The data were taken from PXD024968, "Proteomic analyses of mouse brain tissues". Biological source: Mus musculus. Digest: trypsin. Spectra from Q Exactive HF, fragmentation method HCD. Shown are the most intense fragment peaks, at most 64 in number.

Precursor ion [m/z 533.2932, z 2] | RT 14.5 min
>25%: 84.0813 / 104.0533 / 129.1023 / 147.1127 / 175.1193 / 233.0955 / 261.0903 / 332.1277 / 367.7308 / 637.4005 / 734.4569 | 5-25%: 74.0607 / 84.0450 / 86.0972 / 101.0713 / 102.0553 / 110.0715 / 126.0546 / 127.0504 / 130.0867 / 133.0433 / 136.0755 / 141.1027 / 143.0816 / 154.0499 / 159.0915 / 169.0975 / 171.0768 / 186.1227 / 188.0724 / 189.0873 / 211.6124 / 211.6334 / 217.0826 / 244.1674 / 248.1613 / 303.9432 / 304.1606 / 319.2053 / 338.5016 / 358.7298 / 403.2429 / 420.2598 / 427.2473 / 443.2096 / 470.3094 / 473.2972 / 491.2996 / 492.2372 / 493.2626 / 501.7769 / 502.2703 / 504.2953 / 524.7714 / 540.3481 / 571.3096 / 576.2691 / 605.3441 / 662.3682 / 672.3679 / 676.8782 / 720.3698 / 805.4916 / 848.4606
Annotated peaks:
- 147.1127: y(1) +K
- 244.1674: y(2) +P
- 540.3481: y(5) +PKA
- 637.4005: y(6) +P
- 319.2053: y(6)²⁺
- 734.4569: y(7) +P
- 367.7308: y(7)²⁺
- 805.4916: y(8) +A
- 261.0903: b(2) +ME
- 332.1277: b(3) +A
- 129.1023: y(1)-H2O
- 130.0867: y(1)-NH3
- 233.0955: a(2)
- 524.7714: precursor-NH3²⁺
- 141.1027: int AP-CO
- 169.0975: int AP
- 420.2598: int PPPK
- 491.2996: int PPPKA
- 84.0450: Imm-E-H2O
- 84.0813: Imm-K-NH3
- 102.0553: Imm-E
- 104.0533: Imm-M
Putative IDs:
1. MEAPPPKAPK, probability 0.99
Mods: none; Cleavages seen: 6 of 9; Protein: Titin (Ttn, A2ASS6); Species: Mus musculus; Precursor neutral mass: 1064.572 Da; Residues the ladder does not order: M1-E2, P6-A8